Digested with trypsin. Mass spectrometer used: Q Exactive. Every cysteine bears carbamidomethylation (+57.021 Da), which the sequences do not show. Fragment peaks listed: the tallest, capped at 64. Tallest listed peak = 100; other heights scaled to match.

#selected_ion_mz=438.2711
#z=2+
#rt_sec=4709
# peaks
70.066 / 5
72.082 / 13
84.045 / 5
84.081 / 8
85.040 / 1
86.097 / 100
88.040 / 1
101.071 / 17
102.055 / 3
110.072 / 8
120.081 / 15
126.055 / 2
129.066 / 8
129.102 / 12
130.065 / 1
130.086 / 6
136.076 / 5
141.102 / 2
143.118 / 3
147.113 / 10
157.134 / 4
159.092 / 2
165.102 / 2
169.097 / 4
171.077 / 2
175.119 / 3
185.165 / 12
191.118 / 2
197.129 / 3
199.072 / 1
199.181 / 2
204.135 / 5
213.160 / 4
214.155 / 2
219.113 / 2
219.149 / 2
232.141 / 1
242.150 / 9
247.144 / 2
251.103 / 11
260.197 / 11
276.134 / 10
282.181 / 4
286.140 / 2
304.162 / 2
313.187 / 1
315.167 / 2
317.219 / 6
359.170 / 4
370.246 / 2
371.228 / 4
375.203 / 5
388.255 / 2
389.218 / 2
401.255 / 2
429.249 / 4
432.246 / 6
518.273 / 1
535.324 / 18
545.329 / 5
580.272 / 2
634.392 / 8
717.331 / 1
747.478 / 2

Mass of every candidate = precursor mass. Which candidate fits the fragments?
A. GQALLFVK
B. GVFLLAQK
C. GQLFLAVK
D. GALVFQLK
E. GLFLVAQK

Answer: D
The counts of b and y ions that match are 1 for A, 2 for B, 2 for C, 8 for D and 1 for E.

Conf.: almost certain, 99%
Peak identities: 72.08 is imm V, 84.05 is imm Q-NH3, 84.08 is imm K-NH3, 86.10 is imm L/I, 101.07 is a2, 120.08 is imm F, 129.07 is b2, 129.10 is y1-H2O, 130.09 is y1-NH3, 147.11 is y1, 185.17 is LV-CO internal, 213.16 is LV internal, 214.16 is a3, 219.15 is VF-CO internal, 242.15 is b3, 247.14 is VF internal, 260.20 is y2, 276.13 is FQ internal, 370.25 is y3-H2O, 371.23 is y3-NH3, 375.20 is VFQ internal, 388.26 is y3, 389.22 is FQL internal, 535.32 is y4, 634.39 is y5, 747.48 is y6